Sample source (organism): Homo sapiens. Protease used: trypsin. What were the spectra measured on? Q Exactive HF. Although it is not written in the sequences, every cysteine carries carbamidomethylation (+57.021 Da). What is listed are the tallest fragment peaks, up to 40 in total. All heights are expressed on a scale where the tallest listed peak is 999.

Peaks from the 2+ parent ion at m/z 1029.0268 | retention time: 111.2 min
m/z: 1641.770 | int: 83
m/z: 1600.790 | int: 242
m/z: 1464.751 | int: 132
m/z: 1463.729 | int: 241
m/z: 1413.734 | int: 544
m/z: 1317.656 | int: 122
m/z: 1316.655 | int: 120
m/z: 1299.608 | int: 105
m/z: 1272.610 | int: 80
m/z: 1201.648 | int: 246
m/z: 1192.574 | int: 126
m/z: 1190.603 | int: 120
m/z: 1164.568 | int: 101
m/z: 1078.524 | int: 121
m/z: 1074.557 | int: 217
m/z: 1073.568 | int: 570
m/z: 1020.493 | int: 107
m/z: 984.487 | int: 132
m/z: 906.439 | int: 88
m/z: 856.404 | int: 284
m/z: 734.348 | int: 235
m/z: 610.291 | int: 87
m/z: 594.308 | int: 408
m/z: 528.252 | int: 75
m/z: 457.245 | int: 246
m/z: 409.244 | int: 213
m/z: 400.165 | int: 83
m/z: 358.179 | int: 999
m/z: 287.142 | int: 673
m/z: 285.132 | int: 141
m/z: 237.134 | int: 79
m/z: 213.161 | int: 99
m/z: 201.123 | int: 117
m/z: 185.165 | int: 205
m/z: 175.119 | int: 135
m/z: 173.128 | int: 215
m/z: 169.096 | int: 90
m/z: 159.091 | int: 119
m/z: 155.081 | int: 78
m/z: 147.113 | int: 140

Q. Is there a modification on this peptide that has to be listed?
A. Affirmative: acetylation on the N-terminus.

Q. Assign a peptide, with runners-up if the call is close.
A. [Acetyl]-MLAVHFDKPGGPENLYVK (99%)

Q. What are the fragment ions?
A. 147.113 y1; 155.081 int PG; 237.134 int VH; 285.132 int HF; 287.142 b2; 358.179 b3; 409.244 y3; 457.245 b4; 528.252 int HFDK; 594.308 b5; 856.404 b7; 906.439 b16^2; 984.487 b8; 1073.568 y10; 1201.648 y11; 1463.729 y13; 1600.790 y14

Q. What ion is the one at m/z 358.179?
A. The signal at m/z 358.179 corresponds to b3, namely the first 3 residues (MLA), charge 1+.

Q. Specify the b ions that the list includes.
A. b2, b3, b4, b5, b7, b8 and b16.